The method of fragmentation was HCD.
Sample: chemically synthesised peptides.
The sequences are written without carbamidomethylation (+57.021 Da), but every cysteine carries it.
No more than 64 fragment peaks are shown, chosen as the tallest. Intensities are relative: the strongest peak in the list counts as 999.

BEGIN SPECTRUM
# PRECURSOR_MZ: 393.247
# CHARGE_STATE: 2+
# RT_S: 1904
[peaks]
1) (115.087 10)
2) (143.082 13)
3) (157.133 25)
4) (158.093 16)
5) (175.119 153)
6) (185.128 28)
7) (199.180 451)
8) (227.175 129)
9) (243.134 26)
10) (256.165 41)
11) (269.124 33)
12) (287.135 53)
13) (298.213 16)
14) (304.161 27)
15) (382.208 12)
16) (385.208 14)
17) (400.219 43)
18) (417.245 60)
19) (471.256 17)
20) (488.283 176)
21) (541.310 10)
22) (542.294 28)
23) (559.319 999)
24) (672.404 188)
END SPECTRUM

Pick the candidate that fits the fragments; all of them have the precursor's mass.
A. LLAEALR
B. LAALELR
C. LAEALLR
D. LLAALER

(D)
In terms of matched b and y ions, the counts are 6 for A, 5 for B, 4 for C and 8 for D.

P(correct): 0.99
Interpreted peaks: 175.119 is y_1 | 304.161 is y_2 | 417.245 is y_3 | 488.283 is y_4 | 559.319 is y_5 | 672.404 is y_6 | 227.175 is b_2 | 298.213 is b_3 | 158.093 is y_1-17 | 287.135 is y_2-17 | 400.219 is y_3-17 | 471.256 is y_4-17 | 541.310 is y_5-18 | 542.294 is y_5-17 | 199.180 is a_2 | 115.087 is int(AA-28) | 143.082 is int(AA) | 157.133 is int(LA-28) | 185.128 is int(LA) | 243.134 is int(LE) | 256.165 is int(LAA) | 385.208 is int(AALE)